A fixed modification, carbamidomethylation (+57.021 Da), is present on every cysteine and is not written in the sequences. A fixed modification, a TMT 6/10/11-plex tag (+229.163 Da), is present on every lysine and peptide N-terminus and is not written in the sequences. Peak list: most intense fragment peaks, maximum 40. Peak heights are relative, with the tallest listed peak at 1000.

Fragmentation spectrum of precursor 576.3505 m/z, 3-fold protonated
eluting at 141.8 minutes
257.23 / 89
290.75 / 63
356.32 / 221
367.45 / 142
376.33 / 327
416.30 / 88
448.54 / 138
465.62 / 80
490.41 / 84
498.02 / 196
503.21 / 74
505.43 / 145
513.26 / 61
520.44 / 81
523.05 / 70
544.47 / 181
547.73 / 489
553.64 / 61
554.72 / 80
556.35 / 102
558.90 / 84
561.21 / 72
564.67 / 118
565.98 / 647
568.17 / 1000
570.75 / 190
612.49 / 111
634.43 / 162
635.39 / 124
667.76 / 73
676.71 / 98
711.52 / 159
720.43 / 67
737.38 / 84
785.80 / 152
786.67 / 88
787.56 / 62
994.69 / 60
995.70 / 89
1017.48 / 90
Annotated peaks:
y4^2: 367.45
y1: 376.33
b6^2: 448.54
y6^2: 465.62
b7^2: 498.02
y2: 505.43
y7^2: 523.05
b8^2: 547.73
y3: 634.43
b10^2 or y10-H2O^2: 676.71
b7: 994.69
ID: QLVLDPVVEEK, very strong, 99%
Mods: only the fixed ones
Monoisotopic mass: 1726.0282 Da
Error: +0.8 ppm
Bonds covered: 7 of 10
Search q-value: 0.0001

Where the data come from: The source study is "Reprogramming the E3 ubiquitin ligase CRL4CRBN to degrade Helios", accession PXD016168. Sample source (organism): Homo sapiens. Experimental condition: run type: fraction series; strain: Jurkat; material: cells; health: T-cell acute lymphoblastic leukemia cell line; time: 4 hours; tmt channels: vehicle (DMSO) x3, ALV1 1 µM, ALV2 1 µM; fraction: 14. Cleavage enzyme: trypsin. Which instrument and fragmentation? Orbitrap Fusion Lumos and CID. Fragment masses are of low resolution, good to about 0.5 m/z.